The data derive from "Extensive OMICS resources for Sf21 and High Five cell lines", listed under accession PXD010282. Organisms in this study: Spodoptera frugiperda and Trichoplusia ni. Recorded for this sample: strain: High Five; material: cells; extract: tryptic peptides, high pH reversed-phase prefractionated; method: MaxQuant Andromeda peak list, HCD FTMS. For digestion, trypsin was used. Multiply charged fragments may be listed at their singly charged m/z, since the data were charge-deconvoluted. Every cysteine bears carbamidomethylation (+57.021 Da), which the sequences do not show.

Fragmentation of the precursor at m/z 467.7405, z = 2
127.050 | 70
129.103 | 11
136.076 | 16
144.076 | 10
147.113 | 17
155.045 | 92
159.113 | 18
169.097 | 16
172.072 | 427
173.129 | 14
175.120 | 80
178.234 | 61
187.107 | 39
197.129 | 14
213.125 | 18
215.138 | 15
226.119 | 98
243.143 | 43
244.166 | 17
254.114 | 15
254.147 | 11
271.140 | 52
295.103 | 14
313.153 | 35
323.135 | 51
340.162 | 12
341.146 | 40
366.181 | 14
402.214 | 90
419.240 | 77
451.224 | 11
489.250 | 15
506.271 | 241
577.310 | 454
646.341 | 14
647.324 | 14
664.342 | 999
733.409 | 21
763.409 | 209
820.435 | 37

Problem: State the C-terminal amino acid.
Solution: R = arginine.

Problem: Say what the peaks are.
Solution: {"175.120": "y1", "419.240": "y3", "506.271": "y4", "577.310": "y5", "664.342": "y6", "763.409": "y7", "172.072": "b2", "271.140": "b3", "402.214": "y3-NH3", "489.250": "y4-NH3", "155.045": "b2-NH3", "254.114": "b3-NH3", "340.162": "b4-H2O", "341.146": "b4-NH3", "144.076": "a2", "243.143": "a3", "159.113": "int VS-CO", "169.097": "int VS-H2O", "187.107": "int VS"}

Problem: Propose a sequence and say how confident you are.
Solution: GNVSASPFR - high